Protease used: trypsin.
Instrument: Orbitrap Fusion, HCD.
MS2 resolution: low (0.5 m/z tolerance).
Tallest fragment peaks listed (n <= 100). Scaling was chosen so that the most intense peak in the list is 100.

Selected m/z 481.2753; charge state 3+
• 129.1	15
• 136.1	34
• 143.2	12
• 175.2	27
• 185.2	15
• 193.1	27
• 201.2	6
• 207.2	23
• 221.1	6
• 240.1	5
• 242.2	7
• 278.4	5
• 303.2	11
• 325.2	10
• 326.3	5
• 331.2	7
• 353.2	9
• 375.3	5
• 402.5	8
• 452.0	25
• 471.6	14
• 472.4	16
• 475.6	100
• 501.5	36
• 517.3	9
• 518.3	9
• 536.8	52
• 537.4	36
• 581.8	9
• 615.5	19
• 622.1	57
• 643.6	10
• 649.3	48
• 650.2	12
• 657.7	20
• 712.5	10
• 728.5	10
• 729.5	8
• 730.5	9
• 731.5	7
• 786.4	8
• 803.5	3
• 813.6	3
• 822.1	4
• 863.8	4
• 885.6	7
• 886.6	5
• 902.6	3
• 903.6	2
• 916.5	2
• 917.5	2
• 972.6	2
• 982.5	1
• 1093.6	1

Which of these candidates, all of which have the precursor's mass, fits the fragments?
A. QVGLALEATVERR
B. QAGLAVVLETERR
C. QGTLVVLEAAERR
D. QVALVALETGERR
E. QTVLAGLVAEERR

(B)
Matched ions (b and y): 5 for A, 11 for B, 6 for C, 5 for D and 4 for E.

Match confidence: confident
Interpreted peaks: y1 = 175.2 | y2 = 331.2 | y6 = 803.5 | y6++ = 402.5 | y7 = 902.6 | y7++ = 452.0 | y8++ = 501.5 | y9++ = 536.8 | y11++ = 622.1 | y12++ = 657.7 | b3++ = 129.1 | b5++ = 221.1 | b10 = 982.5 | y6-NH3 = 786.4 | b3-NH3 = 240.1 | b4-NH3 = 353.2 | precursor-H2O+++ = 475.6 | y7 M+1 = 903.6